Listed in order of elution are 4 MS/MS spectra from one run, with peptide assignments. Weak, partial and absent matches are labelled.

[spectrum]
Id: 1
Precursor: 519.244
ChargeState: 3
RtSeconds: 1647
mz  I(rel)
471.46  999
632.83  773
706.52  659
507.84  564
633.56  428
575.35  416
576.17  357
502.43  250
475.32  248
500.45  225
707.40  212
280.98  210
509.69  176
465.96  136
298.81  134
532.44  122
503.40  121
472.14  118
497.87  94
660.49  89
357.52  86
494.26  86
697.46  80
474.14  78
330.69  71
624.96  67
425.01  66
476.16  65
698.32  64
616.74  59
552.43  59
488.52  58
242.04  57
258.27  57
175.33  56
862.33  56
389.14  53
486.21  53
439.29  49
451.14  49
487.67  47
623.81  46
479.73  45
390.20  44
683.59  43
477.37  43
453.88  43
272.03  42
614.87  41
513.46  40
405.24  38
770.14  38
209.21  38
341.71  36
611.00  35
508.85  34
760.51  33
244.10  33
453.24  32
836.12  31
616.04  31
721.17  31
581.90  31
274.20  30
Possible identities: {"GSFDISC[Propionamide]DKDNKR": "more likely than not"}
Fragment matches:
- b4-H2O+, 389.14
- y11+++, 471.46
- y7++, 475.32
- y12+++, 500.45
- y8-H2O++, 509.69
- y4+, 532.44
- y9++, 575.35
- y10++, 632.83
- y5+, 660.49
- y11-H2O++, 697.46
- y11++, 706.52

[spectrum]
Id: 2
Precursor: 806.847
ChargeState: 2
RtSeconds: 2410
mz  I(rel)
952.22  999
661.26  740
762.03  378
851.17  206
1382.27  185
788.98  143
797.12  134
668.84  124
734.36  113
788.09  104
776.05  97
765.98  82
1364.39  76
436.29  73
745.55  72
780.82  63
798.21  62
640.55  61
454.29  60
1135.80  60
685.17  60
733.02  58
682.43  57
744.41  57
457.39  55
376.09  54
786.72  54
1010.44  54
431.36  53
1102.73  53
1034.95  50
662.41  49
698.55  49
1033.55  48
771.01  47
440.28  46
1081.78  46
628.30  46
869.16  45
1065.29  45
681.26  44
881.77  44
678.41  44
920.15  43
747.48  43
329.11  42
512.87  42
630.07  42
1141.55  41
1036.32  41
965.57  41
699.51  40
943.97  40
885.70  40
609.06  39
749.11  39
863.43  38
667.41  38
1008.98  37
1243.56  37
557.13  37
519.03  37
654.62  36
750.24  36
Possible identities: no peptide assigned

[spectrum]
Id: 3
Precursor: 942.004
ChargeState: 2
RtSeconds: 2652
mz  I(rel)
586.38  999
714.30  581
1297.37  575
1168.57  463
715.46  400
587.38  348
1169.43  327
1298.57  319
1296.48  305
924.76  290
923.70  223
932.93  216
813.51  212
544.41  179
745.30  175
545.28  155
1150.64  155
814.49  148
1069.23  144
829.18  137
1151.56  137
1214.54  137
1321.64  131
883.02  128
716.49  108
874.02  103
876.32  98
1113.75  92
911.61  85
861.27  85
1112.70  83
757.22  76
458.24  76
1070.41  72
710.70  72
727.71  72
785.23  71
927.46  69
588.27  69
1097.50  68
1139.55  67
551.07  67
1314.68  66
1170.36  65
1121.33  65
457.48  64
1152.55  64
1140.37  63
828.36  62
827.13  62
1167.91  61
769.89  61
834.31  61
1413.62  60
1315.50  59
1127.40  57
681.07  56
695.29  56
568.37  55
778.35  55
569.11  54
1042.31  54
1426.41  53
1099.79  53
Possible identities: {"E[Methyl]LAKMKQEPVKPEEGR": "highly likely"}
PTMs: methylation on E1
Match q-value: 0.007
Fragment matches:
- y12++, 714.30
- y8+, 911.61
- precursor-H2O++, 932.93
- b10-H2O+ or y10-H2O+, 1150.64
- y10+, 1168.57
- y10+ isotope, 1169.43
- y11+, 1296.48

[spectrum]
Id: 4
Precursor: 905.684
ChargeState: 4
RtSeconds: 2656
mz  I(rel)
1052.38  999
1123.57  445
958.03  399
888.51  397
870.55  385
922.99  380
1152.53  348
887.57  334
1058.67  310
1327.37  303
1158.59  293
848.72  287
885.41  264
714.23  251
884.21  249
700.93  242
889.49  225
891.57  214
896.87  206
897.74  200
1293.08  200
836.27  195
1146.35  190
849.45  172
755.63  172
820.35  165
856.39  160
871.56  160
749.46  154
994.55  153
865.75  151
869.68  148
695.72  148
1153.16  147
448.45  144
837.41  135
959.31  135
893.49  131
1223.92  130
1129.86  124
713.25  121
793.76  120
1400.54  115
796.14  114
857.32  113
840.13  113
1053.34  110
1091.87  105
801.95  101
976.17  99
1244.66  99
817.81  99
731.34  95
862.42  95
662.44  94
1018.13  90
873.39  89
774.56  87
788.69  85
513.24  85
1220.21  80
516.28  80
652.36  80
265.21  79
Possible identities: none found

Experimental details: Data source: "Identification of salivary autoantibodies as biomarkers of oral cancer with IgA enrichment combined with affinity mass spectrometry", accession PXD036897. This sample is of Homo sapiens origin. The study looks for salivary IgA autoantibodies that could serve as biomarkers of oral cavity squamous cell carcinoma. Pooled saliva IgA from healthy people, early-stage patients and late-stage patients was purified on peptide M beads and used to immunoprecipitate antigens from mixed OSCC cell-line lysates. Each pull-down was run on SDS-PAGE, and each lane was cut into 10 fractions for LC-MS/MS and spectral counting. Cleaved with trypsin. Fragment spectra were generated by CID and measured on LTQ Orbitrap XL. Fragment masses are of low resolution, good to about 0.5 m/z.